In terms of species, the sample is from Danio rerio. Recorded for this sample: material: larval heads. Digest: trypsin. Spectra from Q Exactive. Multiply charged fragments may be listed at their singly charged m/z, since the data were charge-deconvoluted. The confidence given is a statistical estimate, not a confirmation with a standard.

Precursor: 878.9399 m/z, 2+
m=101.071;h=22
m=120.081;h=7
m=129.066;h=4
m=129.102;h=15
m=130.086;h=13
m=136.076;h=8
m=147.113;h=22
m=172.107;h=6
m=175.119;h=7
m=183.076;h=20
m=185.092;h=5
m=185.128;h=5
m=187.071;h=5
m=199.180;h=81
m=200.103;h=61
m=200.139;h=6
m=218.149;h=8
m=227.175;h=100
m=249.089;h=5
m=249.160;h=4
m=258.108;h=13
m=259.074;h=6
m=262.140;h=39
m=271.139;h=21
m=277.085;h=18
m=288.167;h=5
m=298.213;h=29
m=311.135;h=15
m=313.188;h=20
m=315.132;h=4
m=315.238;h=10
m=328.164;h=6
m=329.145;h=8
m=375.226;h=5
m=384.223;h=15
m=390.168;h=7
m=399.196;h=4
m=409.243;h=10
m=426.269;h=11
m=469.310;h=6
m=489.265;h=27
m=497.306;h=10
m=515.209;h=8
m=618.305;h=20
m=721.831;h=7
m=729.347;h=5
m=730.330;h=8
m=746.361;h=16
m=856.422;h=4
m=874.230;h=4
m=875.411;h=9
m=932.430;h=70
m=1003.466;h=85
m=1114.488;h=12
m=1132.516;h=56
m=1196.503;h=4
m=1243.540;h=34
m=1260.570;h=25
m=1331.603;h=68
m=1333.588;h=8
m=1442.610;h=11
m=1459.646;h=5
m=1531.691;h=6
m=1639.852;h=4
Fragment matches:
  147.113 y1 +K
  262.140 y2 +D
  375.226 y3 +I
  489.265 y4 +N
  618.305 y5 +E
  746.361 y6 +Q
  875.411 y7 +E
  932.430 y8 +G
  1003.466 y9 +A
  1132.516 y10 +E
  1260.570 y11 +Q
  1331.603 y12 +A
  1459.646 y13 +Q
  730.330 y13^2
  227.175 b2 +LL
  298.213 b3 +A
  426.269 b4 +Q
  497.306 b5 +A
  129.102 y1-18
  130.086 y1-17
  729.347 y6-17
  1114.488 y10-18
  1243.540 y11-17
  721.831 y13-17^2
  409.243 b4-17
  199.180 a2
  469.310 a5
  129.066 int. AG
  172.107 int. AQ-28
  185.128 int. LA
  187.071 int. GE
  200.103 int. AQ
  258.108 int. QE
  271.139 int. AQA
  311.135 int. AQE-18
  313.188 int. LAQ
  315.132 int. GEQ
  329.145 int. AQE
  384.223 int. LAQA
  399.196 int. AQAQ
  101.071 imm. Q
Likeliest peptide: LLAQAQEAGEQENIDK
Conf.: very high, 99%
Molecular formula: C73H121N21O29
Calculated monoisotopic mass: 1755.8639 Da
Intensity explained: 85%
Bonds covered: 14 of 15
Protein match: Flap endonuclease 1 (fen1, Q6TNU4)
Species: Danio rerio
Observed mass: 1755.865 Da